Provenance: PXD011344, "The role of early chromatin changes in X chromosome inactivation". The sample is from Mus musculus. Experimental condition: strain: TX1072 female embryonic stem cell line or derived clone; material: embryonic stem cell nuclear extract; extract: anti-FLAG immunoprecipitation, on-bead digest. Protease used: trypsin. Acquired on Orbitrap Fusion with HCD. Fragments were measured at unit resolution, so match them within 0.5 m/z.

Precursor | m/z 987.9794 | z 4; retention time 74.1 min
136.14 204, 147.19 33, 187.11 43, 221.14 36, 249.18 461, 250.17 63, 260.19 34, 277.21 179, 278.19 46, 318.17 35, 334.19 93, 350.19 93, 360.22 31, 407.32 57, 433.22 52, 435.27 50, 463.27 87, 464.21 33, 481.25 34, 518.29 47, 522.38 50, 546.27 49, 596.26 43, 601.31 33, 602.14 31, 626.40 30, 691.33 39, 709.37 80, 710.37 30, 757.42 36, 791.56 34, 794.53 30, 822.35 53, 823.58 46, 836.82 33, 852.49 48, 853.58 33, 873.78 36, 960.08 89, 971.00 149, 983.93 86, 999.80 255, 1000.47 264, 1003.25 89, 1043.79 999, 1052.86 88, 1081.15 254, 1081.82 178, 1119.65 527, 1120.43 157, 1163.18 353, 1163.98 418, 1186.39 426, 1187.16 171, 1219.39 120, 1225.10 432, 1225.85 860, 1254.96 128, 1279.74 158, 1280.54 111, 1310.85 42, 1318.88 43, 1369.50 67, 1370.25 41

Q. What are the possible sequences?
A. IYGEMDIMSTATQHPAVVGDSVSETQHVLSKDDFLK
Estimated probability: 99%

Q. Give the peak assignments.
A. 136.14 is imm. Y, 147.19 is y1, 249.18 is a2, 260.19 is y2, 277.21 is b2, 334.19 is b3, 407.32 is y3, 435.27 is a4, 463.27 is b4, 464.21 is b4 isotope, 522.38 is y4, 601.31 is y10++, 691.33 is b6-H2O, 709.37 is b6, 710.37 is b6 isotope, 822.35 is b7, 852.49 is y7, 853.58 is y7 isotope, 983.93 is prec-H2O++++, 999.80 is y28+++, 1003.25 is y18++, 1052.86 is y19++, 1081.15 is y30+++, 1119.65 is y31+++, 1163.18 is y32+++, 1186.39 is y22++, 1225.10 is y34+++, 1254.96 is y23++, 1279.74 is y35+++, 1318.88 is y24++, 1369.50 is y25++